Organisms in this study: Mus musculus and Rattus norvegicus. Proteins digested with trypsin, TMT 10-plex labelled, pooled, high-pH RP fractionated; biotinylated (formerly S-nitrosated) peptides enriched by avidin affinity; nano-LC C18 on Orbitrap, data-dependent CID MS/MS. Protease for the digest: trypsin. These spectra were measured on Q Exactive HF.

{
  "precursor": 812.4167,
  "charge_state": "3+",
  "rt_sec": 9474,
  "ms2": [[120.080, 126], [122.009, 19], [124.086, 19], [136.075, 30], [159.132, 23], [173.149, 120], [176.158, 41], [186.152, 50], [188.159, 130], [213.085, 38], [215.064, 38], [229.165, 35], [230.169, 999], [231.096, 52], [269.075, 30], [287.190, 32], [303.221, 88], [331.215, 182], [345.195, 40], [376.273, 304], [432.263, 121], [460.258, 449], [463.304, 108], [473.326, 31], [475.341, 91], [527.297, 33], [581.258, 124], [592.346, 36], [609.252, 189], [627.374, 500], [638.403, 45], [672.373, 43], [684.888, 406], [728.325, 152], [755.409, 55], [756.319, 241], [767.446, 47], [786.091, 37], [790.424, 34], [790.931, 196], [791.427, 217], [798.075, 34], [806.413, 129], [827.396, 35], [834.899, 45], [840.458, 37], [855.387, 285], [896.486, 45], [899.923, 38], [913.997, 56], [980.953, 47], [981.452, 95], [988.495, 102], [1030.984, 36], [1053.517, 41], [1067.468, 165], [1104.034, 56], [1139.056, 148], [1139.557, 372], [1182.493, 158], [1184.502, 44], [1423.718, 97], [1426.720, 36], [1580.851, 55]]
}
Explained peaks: 120.080 = imm(F) | 136.075 = imm(Y) | 213.085 = int PD | 230.169 = cleaved tag | 303.221 = a(1) | 331.215 = b(1) | 376.273 = y(1) | 432.263 = a(2) | 460.258 = b(2) | 475.341 = y(2) | 581.258 = a(3) | 609.252 = b(3) | 627.374 = y(6)^2 | 638.403 = y(3) | 684.888 = y(7)^2 | 728.325 = a(4) | 756.319 = b(4) | 767.446 = y(4) | 790.931 = y(9)^2 | 791.427 = y(9)^2 13C | 806.413 = parent-H2O^3 | 827.396 = a(5) | 834.899 = b(10)^2 | 840.458 = y(10)^2 | 855.387 = b(5) | 896.486 = y(5) | 913.997 = y(11)^2 | 980.953 = b(12)^2 | 981.452 = b(12)^2 13C | 988.495 = y(12)^2 | 1067.468 = b(7) | 1182.493 = b(8) | 1580.851 = y(9)
Possible peptides:
* [+229.1629]-TEC[+45.9877]FVPDDK[+229.1629]EEYVK[+229.1629] (99%)
Mods: a TMT 6/10/11-plex tag on the N-terminus, methylthio (MMTS) blocking on C3, a TMT 6/10/11-plex tag on K9 and a TMT 6/10/11-plex tag on K14; Chemical formula: C100[13C]12H174N19[15N]3O33S2; Precursor mass error: -3.5 ppm; Share of listed intensity explained: 75%; Cleavages seen: 12 of 13; Neutral mass: 2434.228 Da; Stretches of unproven order: P6-D7